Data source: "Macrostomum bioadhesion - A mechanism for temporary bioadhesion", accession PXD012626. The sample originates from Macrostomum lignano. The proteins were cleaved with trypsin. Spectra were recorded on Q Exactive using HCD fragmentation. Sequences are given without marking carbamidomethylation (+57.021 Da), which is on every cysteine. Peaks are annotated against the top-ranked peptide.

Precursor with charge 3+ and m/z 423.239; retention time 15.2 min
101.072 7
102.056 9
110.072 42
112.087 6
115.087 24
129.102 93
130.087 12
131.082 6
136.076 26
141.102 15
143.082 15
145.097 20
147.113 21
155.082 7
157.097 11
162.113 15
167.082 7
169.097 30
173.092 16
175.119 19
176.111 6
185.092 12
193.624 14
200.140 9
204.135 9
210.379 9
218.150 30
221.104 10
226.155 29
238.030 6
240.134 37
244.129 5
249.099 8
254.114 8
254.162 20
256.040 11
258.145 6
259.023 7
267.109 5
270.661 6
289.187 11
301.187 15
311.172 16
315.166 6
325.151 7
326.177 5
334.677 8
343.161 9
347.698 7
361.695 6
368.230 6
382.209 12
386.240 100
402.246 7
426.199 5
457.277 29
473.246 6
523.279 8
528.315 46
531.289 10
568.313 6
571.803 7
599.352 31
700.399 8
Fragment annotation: 115.087 is int. AA-28, 129.102 is y1-18, 130.087 is y1-17, 141.102 is int. AP-28, 143.082 is int. AA, 145.097 is y3^2, 147.113 is y1, 155.082 is int. AT-18, 157.097 is int. PS-28, 167.082 is int. PS-18, 169.097 is int. AP, 173.092 is int. AT, 185.092 is int. PS, 193.624 is y4^2, 200.140 is y2-18, 218.150 is y2, 226.155 is b2, 240.134 is b5-18^2, 244.129 is int. ATA, 289.187 is y3, 311.172 is int. AAAP, 315.166 is int. ATAA, 326.177 is b7-18^2, 343.161 is int. PSSA, 361.695 is b8-18^2, 368.230 is y4-18, 386.240 is y4, 457.277 is y5, 528.315 is y6, 568.313 is b6, 599.352 is y7, 700.399 is y8
Assignment: PKPSSATAAAPAAK, 0.99
Modified residues: none
Chemical formula: C55H94N16O18
Observed mass: 1266.695 Da